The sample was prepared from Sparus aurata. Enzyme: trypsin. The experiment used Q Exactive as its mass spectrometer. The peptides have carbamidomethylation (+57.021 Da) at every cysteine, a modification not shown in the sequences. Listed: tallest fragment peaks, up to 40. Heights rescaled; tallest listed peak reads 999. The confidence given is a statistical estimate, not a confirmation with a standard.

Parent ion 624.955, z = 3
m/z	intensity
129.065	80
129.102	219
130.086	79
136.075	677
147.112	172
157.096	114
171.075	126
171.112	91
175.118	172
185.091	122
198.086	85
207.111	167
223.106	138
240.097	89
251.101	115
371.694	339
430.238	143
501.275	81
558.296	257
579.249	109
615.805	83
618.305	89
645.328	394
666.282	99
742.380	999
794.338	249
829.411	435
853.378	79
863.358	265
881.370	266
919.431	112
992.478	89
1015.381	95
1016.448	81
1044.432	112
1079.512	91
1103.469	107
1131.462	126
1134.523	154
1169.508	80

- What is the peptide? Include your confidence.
  GRDYSSQSYSPSGAGPTR
Assignment confidence: 99%
Lower-ranked matches: nothing close

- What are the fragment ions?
  y8 at 742.38, immonium Y at 136.08, y9 at 829.41, y7 at 645.33, y8 2+ at 371.69, b8 at 881.37, b8-H2O at 863.36, y6 at 558.30, b7 at 794.34, y1 at 175.12, y4-NH3 2+ at 207.11, y4 at 430.24, int YS-CO at 223.11, b10 at 1131.46, int SP at 185.09, int YS at 251.10, int SP-CO at 157.10, b9 at 1044.43, b5 at 579.25, a10 at 1103.47, b6 at 666.28, y11 at 1079.51, y10 at 992.48, y5 at 501.28, int GA at 129.07, a8 at 853.38

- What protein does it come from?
  Keratin, type II cytoskeletal 8 (LOC115577207, A0A671WU88), residues 4 to 21.

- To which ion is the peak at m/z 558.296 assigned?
  m/z 558.296, ion y6, the last 6 residues (GAGPTR), charge 1+.